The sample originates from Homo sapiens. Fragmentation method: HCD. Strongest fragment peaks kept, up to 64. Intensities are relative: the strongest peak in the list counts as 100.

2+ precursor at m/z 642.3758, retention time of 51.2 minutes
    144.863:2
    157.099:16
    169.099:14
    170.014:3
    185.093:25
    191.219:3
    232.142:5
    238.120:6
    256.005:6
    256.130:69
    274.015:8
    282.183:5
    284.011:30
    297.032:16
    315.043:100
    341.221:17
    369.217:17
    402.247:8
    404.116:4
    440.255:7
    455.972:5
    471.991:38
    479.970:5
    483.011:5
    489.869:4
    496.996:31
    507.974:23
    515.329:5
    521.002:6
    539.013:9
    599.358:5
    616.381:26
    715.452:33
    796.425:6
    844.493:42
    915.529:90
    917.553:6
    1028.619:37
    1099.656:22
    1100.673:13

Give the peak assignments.
m/z 157.099: a2
m/z 169.099: PA internal
m/z 185.093: b2
m/z 232.142: y2
m/z 238.120: b3-H2O
m/z 256.130: b3
m/z 282.183: PAL internal
m/z 341.221: a4
m/z 369.217: b4
m/z 402.247: y4
m/z 440.255: b5
m/z 515.329: y5
m/z 599.358: y6-NH3
m/z 616.381: y6
m/z 715.452: y7
m/z 844.493: y8
m/z 915.529: y9
m/z 1028.619: y10
m/z 1099.656: y11

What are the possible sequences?
1. SPALAEVTLGIGR [99%]

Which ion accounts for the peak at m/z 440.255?
m/z 440.255 is assigned as b5, that is, the first 5 residues (SPALA), charge 1+.

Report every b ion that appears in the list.
b2, b3, b4 and b5.

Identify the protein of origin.
Cell cycle checkpoint control protein RAD9A (RAD9A, Q99638), residues 160 to 172.